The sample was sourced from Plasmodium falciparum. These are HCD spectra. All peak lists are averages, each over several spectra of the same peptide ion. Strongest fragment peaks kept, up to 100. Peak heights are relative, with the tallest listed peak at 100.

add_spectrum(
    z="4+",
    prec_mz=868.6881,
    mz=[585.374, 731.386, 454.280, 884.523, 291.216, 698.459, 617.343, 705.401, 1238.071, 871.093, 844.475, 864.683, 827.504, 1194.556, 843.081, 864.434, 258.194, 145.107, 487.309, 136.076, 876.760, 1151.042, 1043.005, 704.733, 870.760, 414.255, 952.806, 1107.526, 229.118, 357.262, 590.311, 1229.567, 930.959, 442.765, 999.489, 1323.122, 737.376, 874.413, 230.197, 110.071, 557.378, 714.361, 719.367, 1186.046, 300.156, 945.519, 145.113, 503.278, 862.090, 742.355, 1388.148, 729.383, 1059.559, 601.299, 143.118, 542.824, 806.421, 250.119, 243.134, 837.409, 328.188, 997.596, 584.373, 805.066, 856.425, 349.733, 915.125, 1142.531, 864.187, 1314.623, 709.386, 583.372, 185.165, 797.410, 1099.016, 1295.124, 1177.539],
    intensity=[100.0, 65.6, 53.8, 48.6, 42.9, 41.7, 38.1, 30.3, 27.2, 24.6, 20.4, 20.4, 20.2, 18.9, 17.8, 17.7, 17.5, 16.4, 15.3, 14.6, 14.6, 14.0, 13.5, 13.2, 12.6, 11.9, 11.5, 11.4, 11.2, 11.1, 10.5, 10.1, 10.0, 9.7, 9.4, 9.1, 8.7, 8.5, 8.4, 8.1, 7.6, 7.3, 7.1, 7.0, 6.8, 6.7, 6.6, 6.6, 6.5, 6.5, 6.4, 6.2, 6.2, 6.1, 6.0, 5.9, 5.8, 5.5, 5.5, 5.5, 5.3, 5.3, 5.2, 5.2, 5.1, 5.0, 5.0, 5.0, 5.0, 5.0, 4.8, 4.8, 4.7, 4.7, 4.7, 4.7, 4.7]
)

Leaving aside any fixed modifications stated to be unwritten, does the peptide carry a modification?
Yes, it is modified: an iTRAQ 4-plex tag on the N-terminus, carbamidomethylation on C19 and an iTRAQ 4-plex tag on K27.

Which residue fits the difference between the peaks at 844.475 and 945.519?
They sit 101.044 apart, and that matches threonine (T) (residue mass 101.048).

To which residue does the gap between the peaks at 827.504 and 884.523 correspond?
The separation is 57.019, consistent with glycine (G) at residue mass 57.021.

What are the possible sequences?
(+144.10)-IVEVIEGLSSSESHIRNEC(+57.02)ENTLNYYK(+144.10)
Certainty: 99%

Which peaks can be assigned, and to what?
- immonium H, 110.071
- immonium Y, 136.076
- cleaved tag, 145.107
- internal-VE, 229.118
- a1+, 230.197
- internal-IE, 243.134
- b1+, 258.194
- y1+, 291.216
- internal-IEG, 300.156
- internal-VEV, 328.188
- b2+, 357.262
- y2+, 454.280
- a4+, 557.378
- b4+, 585.374
- y3+, 617.343
- b5+, 698.459
- y4-NH3+, 714.361
- y4+, 731.386
- b14-H2O++, 797.410
- b20+++, 805.066
- b14++, 806.421
- b6+, 827.504
- b21+++, 843.081
- y5+, 844.475
- precursor-H2O++++, 864.187
- precursor-NH3++++, 864.434
- precursor-NH3++++ M+1, 864.683
- y12++, 874.413
- b22+++, 876.760
- b7+, 884.523
- y13++, 930.959
- y6+, 945.519
- y14++, 999.489
- y15++, 1043.005
- y7+, 1059.559
- y16-NH3++, 1099.016
- y16++, 1107.526
- y17++, 1151.042
- y18-NH3++, 1186.046
- y18++, 1194.556
- y19-NH3++, 1229.567
- y19++, 1238.071
- y21++, 1323.122

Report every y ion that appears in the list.
y1, y2, y3, y4, y5, y6, y7, y12, y13, y14, y15, y16, y17, y18, y19 and y21.

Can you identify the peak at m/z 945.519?
m/z 945.519 is labelled y6+, which refers to the last 6 residues (TLNYYK), charge 1+.

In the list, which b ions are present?
b1, b2, b4, b5, b6, b7, b14, b20, b21 and b22.